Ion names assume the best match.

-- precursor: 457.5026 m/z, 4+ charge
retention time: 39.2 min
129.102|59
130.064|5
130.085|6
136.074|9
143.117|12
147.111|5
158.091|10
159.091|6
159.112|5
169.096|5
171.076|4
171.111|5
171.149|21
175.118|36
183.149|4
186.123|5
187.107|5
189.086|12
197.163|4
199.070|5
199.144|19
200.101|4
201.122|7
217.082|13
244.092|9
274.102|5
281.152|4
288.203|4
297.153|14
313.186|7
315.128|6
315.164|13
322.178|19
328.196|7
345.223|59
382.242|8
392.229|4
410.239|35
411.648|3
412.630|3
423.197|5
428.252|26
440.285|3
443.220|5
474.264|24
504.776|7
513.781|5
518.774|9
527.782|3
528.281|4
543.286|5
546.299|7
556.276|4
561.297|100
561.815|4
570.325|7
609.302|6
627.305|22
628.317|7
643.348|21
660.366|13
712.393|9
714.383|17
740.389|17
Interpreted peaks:
y1	175.12
y2	288.20
y3	345.22
y4	474.26
y5	561.30
y5²⁺	281.15
y6	660.37
b3	315.16
b4	428.25
b11²⁺	527.78
y1-NH3	158.09
y3-NH3	328.20
y5-H2O	543.29
b3-H2O	297.15
b4-H2O	410.24
b11-H2O²⁺	518.77
int(GI-CO)	143.12
int(VS-CO)	159.11
int(VS-H2O)	169.10
int(GI)	171.11
int(GK)	186.12
int(VS)	187.11
int(SE-CO)	189.09
int(SE-H2O)	199.07
int(GAA)	200.10
int(SE)	217.08
int(DGA)	244.09
int(SEG)	274.10
int(PSK)	313.19
int(DGAA)	315.13
b11²⁺ 13C	528.28
Putative IDs:
  EGKIPSKDGAALVSEGIR (very high, 99%)
Modifications: none; Elemental formula: C78H135N23O27; Calculated monoisotopic mass: 1825.9898 Da; Precursor mass error: -4.6 ppm; Explained intensity: 58%; From protein: DUF5667 domain-containing protein (NITMOv2_1023, A0A0K2G948); Location: 170-187; Residues the ladder does not order: E1-K3, P5-A11

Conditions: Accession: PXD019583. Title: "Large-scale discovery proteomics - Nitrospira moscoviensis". The sample was prepared from Nitrospira moscoviensis. Digestion enzyme: trypsin. Run on Q Exactive.